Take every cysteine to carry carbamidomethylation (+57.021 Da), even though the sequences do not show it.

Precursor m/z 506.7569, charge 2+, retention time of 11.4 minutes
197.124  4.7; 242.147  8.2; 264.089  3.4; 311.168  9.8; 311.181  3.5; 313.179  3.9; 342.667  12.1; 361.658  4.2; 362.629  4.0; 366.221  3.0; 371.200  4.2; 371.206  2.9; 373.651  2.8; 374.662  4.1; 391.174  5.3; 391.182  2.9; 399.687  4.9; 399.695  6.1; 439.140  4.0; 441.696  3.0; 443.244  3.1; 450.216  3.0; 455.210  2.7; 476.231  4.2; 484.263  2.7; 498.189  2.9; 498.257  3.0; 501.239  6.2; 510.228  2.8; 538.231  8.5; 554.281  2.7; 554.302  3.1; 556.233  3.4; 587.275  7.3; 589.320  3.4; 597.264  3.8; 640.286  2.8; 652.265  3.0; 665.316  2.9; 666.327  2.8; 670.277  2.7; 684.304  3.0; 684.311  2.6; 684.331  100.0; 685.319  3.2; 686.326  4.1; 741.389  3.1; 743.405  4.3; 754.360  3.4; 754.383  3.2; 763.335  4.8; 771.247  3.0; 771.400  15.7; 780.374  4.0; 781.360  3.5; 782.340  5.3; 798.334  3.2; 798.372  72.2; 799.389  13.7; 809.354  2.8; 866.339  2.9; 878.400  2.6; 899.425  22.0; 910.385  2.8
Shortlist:
- ITNPSESHK (secure)
Modified residues: none; Elemental formula: C42H69N13O16; Monoisotopic mass: 1011.4985 Da; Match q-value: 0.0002; Protein's organism: Candidatus Lokiarchaeum; Residues the ladder does not order: S5-E6, S7-K9
What each peak is: b3-H2O = 311.168; y6++ = 342.667; y3 = 371.206; y7-NH3++ = 391.174; y7++ = 399.695; y8-NH3++ = 441.696; y8++ = 450.216; y5 = 587.275; y6-H2O = 666.327; y6 = 684.331; y7-H2O = 780.374; y7-NH3 = 781.360; y7 = 798.372; y8 = 899.425

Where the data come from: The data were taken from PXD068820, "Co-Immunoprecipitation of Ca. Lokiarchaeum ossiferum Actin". Sample species: Candidatus Lokiarchaeum ossiferum. The sample: material: formaldehyde-crosslinked cell lysate; treatment: anti-Lokiactin antibody pull-down; extract: immunoprecipitation, on-bead digest. Digest: trypsin. The data come from timsTOF HT.